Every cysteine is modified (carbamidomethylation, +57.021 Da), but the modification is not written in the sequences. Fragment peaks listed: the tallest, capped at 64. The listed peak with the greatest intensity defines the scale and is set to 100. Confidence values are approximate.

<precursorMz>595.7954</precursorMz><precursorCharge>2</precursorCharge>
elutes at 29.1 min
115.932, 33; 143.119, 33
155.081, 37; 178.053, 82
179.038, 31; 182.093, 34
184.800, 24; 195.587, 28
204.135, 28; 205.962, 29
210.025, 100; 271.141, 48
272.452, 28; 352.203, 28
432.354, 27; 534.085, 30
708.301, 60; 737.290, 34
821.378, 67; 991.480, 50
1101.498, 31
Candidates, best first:
#1 QAAVITCQDGK: 99%
Mods: only the fixed ones | Theoretical neutral mass: 1189.5761 Da | Mass error: +0.1 ppm | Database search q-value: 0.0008
Marked peaks: 182.093 = b2-H2O, 204.135 = y2, 271.141 = b3, 352.203 = b4-H2O, 708.301 = y6, 821.378 = y7, 991.480 = y9

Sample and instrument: Enzyme: trypsin. Acquired on Q Exactive with HCD.